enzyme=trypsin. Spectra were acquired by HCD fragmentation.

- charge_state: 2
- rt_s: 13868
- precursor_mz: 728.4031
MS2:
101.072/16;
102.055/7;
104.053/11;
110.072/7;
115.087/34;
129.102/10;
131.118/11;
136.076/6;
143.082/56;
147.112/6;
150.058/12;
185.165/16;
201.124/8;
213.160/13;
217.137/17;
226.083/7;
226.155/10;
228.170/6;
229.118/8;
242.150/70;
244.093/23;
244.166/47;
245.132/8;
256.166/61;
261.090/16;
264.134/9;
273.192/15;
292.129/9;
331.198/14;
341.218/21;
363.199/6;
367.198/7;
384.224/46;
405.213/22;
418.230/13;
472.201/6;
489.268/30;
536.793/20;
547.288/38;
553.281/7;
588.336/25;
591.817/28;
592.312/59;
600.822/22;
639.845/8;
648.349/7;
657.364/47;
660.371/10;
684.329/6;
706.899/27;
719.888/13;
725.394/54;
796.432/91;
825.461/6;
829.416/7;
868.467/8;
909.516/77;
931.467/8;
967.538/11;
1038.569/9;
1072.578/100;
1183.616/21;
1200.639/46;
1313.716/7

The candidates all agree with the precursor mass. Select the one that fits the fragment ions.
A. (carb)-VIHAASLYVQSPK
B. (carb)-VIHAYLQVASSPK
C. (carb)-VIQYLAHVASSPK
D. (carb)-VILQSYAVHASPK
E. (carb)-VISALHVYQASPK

Option C, (carb)-VIQYLAHVASSPK. Matches among the b and y ions: 9 for A, 15 for B, 24 for C, 9 for D and 9 for E.

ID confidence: high, 99%
Ion assignments:
1072.578 → y10
796.432 → y8
909.516 → y9
242.150 → internal-IQ
256.166 → b2
592.312 → y11-NH3++
143.082 → b1
725.394 → y7
244.166 → y2
657.364 → y12++
1200.639 → y11
384.224 → b3
547.288 → b4
115.087 → a1
489.268 → y5
591.817 → y11-H2O++
588.336 → y6
600.822 → y11++
405.213 → internal-IQY
1183.616 → y11-NH3
536.793 → y10++
101.072 → Imm-Q
331.198 → y3
418.230 → y4
719.888 → precursor-NH3++
967.538 → b8
660.371 → b5
226.155 → y2-H2O
129.102 → y1-H2O
264.134 → internal-QY-CO
292.129 → internal-QY
1038.569 → b9
868.467 → b7
1313.716 → y12
110.072 → Imm-H
367.198 → b3-NH3
147.112 → y1
363.199 → y7++
136.076 → Imm-Y
228.170 → a2